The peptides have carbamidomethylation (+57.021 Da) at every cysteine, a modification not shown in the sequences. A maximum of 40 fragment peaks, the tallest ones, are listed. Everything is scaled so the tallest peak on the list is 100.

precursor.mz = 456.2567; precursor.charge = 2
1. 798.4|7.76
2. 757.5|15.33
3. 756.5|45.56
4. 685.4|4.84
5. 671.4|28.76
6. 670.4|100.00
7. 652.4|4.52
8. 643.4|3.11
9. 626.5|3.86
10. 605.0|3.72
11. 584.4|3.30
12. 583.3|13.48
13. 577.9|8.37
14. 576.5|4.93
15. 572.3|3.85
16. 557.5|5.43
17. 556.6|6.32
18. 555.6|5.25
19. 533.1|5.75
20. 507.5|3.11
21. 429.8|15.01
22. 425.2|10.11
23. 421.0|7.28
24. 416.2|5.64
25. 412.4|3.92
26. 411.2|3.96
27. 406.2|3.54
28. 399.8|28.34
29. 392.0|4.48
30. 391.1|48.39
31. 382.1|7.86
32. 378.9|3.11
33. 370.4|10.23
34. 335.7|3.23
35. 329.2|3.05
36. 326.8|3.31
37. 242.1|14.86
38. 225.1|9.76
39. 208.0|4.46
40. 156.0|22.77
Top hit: IQSSRLAH [99%]
Modified residues: none; Chemical formula: C38H66N14O12; Order not fixed by the main ion series: none
Ions assigned:
- 156.0: y_1 +H
- 583.3: y_5
- 670.4: y_6 +S
- 335.7: y_6^2+
- 798.4: y_7 +Q
- 399.8: y_7^2+
- 242.1: b_2 +IQ
- 329.2: b_3 +S
- 416.2: b_4 +S
- 572.3: b_5 +R
- 685.4: b_6 +L
- 756.5: b_7 +A
- 652.4: y_6-18
- 225.1: b_2-17
- 584.4: y_5 isotope
- 671.4: y_6 isotope
- 757.5: b_7 isotope

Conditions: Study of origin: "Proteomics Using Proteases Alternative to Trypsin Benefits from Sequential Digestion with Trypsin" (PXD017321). Organism of origin: Schizosaccharomyces pombe OY26. Sample conditions: strain: oy26; material: whole cell lysate; extract: in-gel digest with GluC. The digest was prepared with Glu-C. Data were collected with CID fragmentation on LTQ Orbitrap Elite. The fragment scans are low resolution (about ±0.5 m/z).